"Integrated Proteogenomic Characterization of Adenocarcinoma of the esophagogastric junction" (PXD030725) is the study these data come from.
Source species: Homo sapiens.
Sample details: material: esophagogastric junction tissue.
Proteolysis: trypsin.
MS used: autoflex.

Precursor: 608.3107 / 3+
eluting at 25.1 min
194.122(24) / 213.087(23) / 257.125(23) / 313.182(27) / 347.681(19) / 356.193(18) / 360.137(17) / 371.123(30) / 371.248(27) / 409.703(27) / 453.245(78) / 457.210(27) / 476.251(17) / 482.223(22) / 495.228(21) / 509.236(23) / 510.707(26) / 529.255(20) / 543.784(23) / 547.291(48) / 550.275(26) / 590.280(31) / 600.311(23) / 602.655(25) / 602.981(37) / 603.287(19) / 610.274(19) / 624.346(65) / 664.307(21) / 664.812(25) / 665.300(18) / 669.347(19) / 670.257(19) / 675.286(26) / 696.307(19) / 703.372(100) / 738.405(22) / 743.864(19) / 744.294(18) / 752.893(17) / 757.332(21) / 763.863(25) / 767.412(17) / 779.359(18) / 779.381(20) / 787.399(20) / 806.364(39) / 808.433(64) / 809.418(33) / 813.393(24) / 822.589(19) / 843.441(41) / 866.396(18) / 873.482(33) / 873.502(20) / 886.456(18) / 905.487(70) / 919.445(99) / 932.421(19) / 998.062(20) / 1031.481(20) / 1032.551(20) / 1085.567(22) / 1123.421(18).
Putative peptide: HLTEEKPDGLINEATR
Estimated confidence: 0.90
Chemical formula: C77H127N23O28
Monoisotopic mass: 1821.9221 Da
Precursor error: -6.5 ppm
Precursor neutral mass: 1821.910 Da
Labelled peaks: 409.703 [b7-NH3^2], 476.251 [y4], 495.228 [b9-H2O^2], 590.280 [y5], 610.274 [b5], 703.372 [y6], 843.441 [y15^2], 873.482 [y8], 1085.567 [y10]